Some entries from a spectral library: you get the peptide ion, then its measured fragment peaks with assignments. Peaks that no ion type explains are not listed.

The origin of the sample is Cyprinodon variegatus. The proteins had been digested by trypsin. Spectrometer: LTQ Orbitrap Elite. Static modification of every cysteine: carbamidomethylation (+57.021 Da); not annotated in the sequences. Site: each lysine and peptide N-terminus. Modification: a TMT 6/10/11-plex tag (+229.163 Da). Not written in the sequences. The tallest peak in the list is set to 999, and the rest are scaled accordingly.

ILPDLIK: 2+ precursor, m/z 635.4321
230.170 999 whole tag
315.259 438 a1
326.171 220 internal-LPD
343.254 650 b1
376.276 332 y1
428.344 63 a2
439.255 36 internal-LPDL
456.338 306 b2
489.360 118 y2
602.444 217 y3
668.418 243 b4
717.470 65 y4
781.503 59 b5
814.524 488 y5
866.589 13 a6
894.586 22 b6
927.611 110 y6
1269.853 189 precursor
Match probability: 98%

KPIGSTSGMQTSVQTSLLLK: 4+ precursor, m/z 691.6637
101.071 130 Q immonium
104.053 89 M immonium
230.170 700 whole tag
376.276 370 y1
489.360 417 y2
587.427 140 b1
602.443 308 y3
802.559 182 y5
1186.717 999 b8
1289.761 476 a9
1317.755 958 b9
1445.813 773 b10
1528.853 452 b11-18
1546.863 372 b11
1615.891 734 b12-18
1633.904 520 b12
Match probability: 99%

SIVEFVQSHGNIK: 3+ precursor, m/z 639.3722
101.071 71 Q immonium
102.055 58 E immonium
110.071 518 H immonium
120.081 294 F immonium
225.098 79 internal-SH
230.170 559 whole tag
376.276 300 y1
399.246 92 y5(2+)
402.291 61 a2
430.287 255 b2
489.360 87 y2
529.356 279 b3
603.402 91 y3
630.407 70 a4
658.397 999 b4
660.426 543 y4
770.926 44 b12(2+)
777.471 53 a5
805.465 556 b5
884.515 46 y6
904.530 138 b6
1012.569 60 y7
1032.586 61 b7
Match probability: 99%

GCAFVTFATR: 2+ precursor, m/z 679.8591
112.087 104 R-17 immonium
120.081 558 F immonium
133.043 141 C(cam) immonium
158.093 160 y1-17
175.119 649 y1
230.170 877 whole tag
259.142 202 y2-17
330.180 150 y3-17
379.145 178 internal-CAF
419.229 223 a2
447.224 352 b2
490.266 204 a3
518.260 593 b3
595.320 114 y5
637.335 279 a4
665.329 999 b4
736.406 121 a5
764.393 517 b5
847.430 176 b6-18
865.444 370 b6
Match probability: 99%